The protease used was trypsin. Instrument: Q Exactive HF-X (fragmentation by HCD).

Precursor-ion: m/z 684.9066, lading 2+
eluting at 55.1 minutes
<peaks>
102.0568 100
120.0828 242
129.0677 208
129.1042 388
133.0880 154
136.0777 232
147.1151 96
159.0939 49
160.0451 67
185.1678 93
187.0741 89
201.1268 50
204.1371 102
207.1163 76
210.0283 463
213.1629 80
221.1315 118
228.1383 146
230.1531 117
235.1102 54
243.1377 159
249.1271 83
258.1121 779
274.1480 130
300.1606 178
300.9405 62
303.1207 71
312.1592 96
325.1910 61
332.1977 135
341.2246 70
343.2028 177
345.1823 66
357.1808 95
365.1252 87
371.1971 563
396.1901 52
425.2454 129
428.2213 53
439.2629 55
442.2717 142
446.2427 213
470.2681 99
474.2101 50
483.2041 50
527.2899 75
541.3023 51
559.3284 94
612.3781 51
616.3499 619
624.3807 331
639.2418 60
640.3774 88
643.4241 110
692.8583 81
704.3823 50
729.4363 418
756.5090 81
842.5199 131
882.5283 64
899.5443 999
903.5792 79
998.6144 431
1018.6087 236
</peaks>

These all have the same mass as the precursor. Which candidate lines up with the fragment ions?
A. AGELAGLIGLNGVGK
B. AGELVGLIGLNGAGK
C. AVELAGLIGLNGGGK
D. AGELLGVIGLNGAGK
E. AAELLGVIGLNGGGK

B; AGELVGLIGLNGAGK. Number of matched b and y ions: 6 for A, 16 for B, 4 for C, 13 for D and 2 for E.

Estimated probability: 0.99
Marked peaks: 899.5443: y10, 258.1121: b3, 616.3499: y7, 371.1971: b4, 998.6144: y11, 729.4363: y8, 129.1042: y1-H2O, 446.2427: y5, 129.0677: b2, 300.1606: internal-GEL, 343.2028: a4, 243.1377: internal-EL, 228.1383: internal-LN, 442.2717: a5, 332.1977: y4, 842.5199: y9, 204.1371: y2, 102.0568: imm. E, 470.2681: b5, 147.1151: y1, 559.3284: y6, 185.1678: internal-LV-CO, 187.0741: internal-GE, 640.3774: b7, 213.1629: internal-LV, 527.2899: b6, 341.2246: internal-GLIG, 612.3781: a7